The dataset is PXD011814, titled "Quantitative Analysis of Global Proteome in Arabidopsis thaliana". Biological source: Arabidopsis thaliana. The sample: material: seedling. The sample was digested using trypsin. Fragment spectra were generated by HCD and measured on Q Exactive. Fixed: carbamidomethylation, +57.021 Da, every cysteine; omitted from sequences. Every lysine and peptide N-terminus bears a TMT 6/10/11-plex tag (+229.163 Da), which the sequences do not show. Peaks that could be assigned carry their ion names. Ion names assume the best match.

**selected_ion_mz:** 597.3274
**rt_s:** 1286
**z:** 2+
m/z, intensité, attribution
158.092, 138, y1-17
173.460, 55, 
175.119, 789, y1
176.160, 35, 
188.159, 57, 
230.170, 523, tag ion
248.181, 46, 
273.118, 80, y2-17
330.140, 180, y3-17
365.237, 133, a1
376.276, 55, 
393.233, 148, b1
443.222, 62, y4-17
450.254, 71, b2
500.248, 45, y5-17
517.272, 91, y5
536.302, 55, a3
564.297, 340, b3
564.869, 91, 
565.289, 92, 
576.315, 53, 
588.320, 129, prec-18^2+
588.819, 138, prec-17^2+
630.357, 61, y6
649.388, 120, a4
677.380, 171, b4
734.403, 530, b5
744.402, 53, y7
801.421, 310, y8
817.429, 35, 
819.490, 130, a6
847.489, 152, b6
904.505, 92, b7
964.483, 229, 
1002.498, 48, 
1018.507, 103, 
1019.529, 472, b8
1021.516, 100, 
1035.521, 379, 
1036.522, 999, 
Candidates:
#1 YGNLGLGDR	99%
Chemical formula: C49[13C]4H85N14[15N]O16
Cleavages seen: 8 of 8
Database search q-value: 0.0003
Species: Arabidopsis thaliana
Stretches of unproven order: none